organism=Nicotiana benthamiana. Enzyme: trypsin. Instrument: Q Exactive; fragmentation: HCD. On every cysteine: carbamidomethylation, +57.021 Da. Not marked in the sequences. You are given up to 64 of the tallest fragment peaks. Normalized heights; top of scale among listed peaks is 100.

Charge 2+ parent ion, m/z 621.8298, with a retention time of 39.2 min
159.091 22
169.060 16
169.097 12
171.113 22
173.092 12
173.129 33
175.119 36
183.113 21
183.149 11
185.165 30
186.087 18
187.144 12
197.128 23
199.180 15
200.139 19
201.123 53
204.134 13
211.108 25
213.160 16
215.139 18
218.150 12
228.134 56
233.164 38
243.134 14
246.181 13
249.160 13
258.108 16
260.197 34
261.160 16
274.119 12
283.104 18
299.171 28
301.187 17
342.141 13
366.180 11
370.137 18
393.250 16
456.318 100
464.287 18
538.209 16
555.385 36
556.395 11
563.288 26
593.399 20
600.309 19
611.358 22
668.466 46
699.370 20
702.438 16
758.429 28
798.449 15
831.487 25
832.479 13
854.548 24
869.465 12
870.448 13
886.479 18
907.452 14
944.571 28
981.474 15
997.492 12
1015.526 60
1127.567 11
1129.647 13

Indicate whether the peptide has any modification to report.
None to report.

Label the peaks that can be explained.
{"y2": 246.181, "y3": 393.250, "y4": 464.287, "y5": 611.358, "y6": 758.429, "y7": 886.479, "y8": 1015.526, "b2": 228.134, "b8": 997.492, "y7-NH3": 869.465, "y9-H2O 2+": 563.288, "b2-NH3": 211.108, "a2": 200.139, "int. FFA": 366.180}

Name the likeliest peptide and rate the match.
VQEQFFAFVK
Estimated probability: 0.99
Lower-ranked matches: none found
Likely interfering peptide: LGQLESLEILK (2+, m/z 621.87): b2 171.113, y2 260.197, b3 299.171, y6 702.438, y7 831.487, y8 944.571, y10 1129.647